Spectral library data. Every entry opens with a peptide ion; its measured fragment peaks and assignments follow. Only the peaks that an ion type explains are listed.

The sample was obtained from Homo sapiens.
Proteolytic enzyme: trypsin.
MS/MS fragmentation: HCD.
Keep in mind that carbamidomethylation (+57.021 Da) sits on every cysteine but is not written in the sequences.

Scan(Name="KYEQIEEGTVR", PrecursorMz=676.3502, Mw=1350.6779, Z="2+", mz=np.array([136.077, 175.120, 275.141, 292.167, 403.200, 432.258, 532.249, 561.303, 662.345, 667.345, 667.838, 690.346, 803.426, 931.486, 1060.530, 1223.598]), abundance=np.array([0.06, 0.27, 0.06, 0.11, 0.10, 0.24, 0.06, 0.29, 0.09, 0.18, 0.41, 0.54, 0.36, 0.32, 1.00, 0.80]), annotation=["Imm-Y", "y1", "b2-17", "b2", "b3-18", "y4", "b4-17", "y5", "b5", "prec-18^2", "prec-17^2", "y6", "y7", "y8", "y9", "y10"])
Reliability: 99%

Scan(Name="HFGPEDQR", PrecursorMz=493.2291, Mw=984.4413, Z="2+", mz=np.array([70.066, 84.045, 88.040, 101.071, 102.055, 110.072, 112.087, 120.081, 175.119, 257.139, 285.134, 303.177, 322.653, 324.146, 418.203, 424.696, 484.224, 644.299, 665.270, 683.277, 701.321, 848.388]), abundance=np.array([0.20, 0.03, 0.02, 0.03, 0.03, 1.00, 0.02, 0.11, 0.11, 0.50, 0.73, 0.83, 0.04, 0.06, 0.03, 0.05, 0.09, 0.09, 0.04, 0.26, 0.76, 0.41]), annotation=["Imm-P", "Imm-E-18", "Imm-D", "Imm-Q", "Imm-E", "Imm-H", "Imm-R-17", "Imm-F", "y1", "a2", "b2", "y2", "y5^2", "b3-18", "y3", "y7^2", "prec-18^2", "y5", "b6-18", "b6", "y6", "y7"])
Reliability: 99%